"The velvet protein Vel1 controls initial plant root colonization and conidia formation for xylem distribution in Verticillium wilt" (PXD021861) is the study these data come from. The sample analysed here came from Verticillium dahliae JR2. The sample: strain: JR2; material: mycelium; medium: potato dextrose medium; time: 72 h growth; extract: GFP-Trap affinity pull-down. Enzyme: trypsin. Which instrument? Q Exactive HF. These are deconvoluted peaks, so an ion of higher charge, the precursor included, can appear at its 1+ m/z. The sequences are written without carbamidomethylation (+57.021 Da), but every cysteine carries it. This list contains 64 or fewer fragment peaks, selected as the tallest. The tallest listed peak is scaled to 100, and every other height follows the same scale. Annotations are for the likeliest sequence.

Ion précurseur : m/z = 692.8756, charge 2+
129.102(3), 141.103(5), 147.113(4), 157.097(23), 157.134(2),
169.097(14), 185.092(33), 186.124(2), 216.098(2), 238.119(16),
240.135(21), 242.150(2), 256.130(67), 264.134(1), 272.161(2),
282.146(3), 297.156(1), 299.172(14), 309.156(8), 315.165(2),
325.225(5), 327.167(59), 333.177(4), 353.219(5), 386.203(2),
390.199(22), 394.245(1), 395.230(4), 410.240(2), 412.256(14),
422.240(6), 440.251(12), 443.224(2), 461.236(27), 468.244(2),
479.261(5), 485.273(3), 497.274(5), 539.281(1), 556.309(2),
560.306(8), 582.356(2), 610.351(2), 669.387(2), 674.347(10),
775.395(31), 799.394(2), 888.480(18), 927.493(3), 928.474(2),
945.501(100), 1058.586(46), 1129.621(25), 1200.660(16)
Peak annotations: 147.113 is y(1), 333.177 is y(3), 390.199 is y(4), 461.236 is y(5), 560.306 is y(6), 674.347 is y(7), 775.395 is y(8), 888.480 is y(9), 945.501 is y(10), 1058.586 is y(11), 1129.621 is y(12), 1200.660 is y(13), 185.092 is b(2), 256.130 is b(3), 327.167 is b(4), 440.251 is b(5), 497.274 is b(6), 610.351 is b(7), 129.102 is y(1)-H2O, 315.165 is y(3)-H2O, 443.224 is y(5)-H2O, 927.493 is y(10)-H2O, 928.474 is y(10)-NH3, 556.309 is y(12)-H2O 2+, 238.119 is b(3)-H2O, 309.156 is b(4)-H2O, 422.240 is b(5)-H2O, 479.261 is b(6)-H2O, 157.097 is a(2), 299.172 is a(4), 412.256 is a(5), 141.103 is PA-CO internal, 169.097 is PA internal, 216.098 is TN internal, 240.135 is PAA internal, 242.150 is ALG internal, 272.161 is GLT internal, 353.219 is PAAL internal, 386.203 is GLTN internal, 410.240 is PAALG internal
Call: SPAALGLTNVAGGEK
ID confidence: near certain, 99%
Not ruled out: -
Chemical formula: C59H101N17O21; Theoretical neutral mass: 1383.7358 Da; Explained intensity: 96%; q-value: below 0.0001